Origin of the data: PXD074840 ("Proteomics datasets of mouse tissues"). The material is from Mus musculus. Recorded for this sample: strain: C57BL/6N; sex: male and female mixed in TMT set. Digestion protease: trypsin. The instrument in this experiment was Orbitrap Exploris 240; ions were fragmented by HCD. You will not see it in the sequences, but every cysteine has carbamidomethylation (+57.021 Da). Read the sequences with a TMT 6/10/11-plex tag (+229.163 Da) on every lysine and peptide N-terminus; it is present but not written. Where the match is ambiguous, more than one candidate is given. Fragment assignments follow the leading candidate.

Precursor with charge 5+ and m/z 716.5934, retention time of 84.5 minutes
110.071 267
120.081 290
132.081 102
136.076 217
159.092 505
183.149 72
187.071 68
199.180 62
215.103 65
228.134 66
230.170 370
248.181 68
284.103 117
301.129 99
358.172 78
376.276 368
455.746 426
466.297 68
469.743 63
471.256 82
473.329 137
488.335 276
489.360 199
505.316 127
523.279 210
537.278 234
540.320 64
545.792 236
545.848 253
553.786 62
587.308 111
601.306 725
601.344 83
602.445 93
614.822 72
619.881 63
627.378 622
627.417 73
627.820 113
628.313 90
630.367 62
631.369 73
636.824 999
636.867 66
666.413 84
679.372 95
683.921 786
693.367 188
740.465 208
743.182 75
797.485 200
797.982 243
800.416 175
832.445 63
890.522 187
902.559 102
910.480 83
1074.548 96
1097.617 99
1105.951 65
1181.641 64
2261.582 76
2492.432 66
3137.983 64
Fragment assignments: {"636.824": "b(9)^2+", "683.921": "y(7)^2+", "601.306": "b(8)^2+", "627.378": "y(6)^2+", "159.092": "immonium W", "455.746": "b(6)^2+", "230.170": "tag ion", "376.276": "y(1)", "488.335": "y(4)^2+", "110.071": "immonium H", "545.848": "y(5)^2+", "797.982": "y(9)^2+ 13C", "537.278": "b(7)^2+", "136.076": "immonium Y", "740.465": "y(8)^2+", "797.485": "y(9)^2+", "693.367": "b(10)^2+", "890.522": "y(10)^2+", "800.416": "b(12)^2+", "505.316": "y(2)", "627.820": "b(9)-H2O^2+", "301.129": "WN internal", "1097.617": "y(14)^2+", "628.313": "b(9)-NH3^2+", "666.413": "b(4)", "910.480": "b(6)", "187.071": "DA internal", "466.297": "b(2)", "228.134": "NI internal", "215.103": "VD internal"}
Rank 1: VHTVEDYQAIVDAEWNILYDKLEK
Confidence in the match: almost certain, 99%
Molecular formula: C156[13C]12H259N34[15N]3O48
Error: +0.8 ppm
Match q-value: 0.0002
Protein: T-complex protein 1 subunit eta (Cct7, P80313)
Residues: 257-280
Protein's organism: Mus musculus
Residues the ladder does not order: V1-H2, T3-V4, E5-D6, V11-D12, A13-E14, K21-L22